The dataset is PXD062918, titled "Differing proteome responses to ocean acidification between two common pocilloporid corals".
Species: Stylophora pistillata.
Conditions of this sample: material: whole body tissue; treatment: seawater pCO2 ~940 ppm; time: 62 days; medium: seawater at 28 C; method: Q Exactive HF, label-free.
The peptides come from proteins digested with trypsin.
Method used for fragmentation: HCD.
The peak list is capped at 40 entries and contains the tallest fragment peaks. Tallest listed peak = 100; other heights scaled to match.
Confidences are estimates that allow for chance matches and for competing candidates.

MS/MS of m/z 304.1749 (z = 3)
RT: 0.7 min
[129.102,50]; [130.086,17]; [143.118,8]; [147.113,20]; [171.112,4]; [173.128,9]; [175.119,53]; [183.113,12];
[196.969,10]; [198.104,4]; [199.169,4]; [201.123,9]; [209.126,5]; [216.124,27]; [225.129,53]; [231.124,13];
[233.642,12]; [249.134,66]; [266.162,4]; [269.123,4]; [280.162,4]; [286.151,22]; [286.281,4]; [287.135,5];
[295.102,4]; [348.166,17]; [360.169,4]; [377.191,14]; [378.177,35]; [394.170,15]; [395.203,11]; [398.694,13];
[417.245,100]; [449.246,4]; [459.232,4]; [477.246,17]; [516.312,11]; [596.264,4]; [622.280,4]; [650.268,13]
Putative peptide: KHEVLER 0.90
Formula: C39H67N13O12
Calculated monoisotopic mass: 909.5032 Da
Mass error: -0.4 ppm
Explained intensity: 50%
Cleavages seen: 4 of 6
Source protein: Spectrin alpha chain, non-erythrocytic 1 (Sptan1, A0A2B4S4N9)
Location: 1338-1344
Species: Stylophora pistillata
Measured neutral mass: 909.503 Da
Peak labels: y1 175.12; b3++ 198.10; y3++ 209.13; b2-NH3 249.13; b2 266.16; y2-H2O 286.15; y2-NH3 287.14; b3-H2O 377.19; b3-NH3 378.18; b3 395.20; y3 417.25; b4-NH3 477.25; y4 516.31